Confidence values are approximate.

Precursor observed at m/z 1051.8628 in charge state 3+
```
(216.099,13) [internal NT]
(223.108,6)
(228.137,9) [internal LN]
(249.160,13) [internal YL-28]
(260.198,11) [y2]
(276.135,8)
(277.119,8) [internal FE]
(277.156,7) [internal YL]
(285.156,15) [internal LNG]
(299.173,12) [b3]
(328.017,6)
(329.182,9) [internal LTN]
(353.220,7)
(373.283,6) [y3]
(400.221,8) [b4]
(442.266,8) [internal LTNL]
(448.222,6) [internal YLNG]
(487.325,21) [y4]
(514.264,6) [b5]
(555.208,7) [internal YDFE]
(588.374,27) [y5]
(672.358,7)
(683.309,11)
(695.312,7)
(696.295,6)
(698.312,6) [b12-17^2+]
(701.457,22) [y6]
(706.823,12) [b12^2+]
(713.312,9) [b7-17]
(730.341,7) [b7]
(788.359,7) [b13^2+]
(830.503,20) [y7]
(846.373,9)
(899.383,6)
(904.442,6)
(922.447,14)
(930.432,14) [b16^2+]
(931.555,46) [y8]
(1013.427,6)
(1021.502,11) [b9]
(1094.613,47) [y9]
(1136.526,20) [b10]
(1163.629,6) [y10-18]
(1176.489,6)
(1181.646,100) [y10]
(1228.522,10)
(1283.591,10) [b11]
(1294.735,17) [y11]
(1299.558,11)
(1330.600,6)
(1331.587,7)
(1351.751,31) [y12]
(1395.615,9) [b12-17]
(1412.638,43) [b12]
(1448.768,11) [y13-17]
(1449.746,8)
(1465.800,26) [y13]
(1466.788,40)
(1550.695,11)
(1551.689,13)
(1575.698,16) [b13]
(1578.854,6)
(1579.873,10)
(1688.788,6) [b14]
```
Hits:
* IANTNSEKYDFEYLNGLSYTELTNLIK (confidence 0.99)
Mods: none
Calculated monoisotopic mass: 3152.5554 Da
Explained intensity: 75%
Cleavages seen: 21 of 26
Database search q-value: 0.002
Precursor neutral mass: 3152.567 Da

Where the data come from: Protease: trypsin. These are HCD spectra acquired on Q Exactive HF.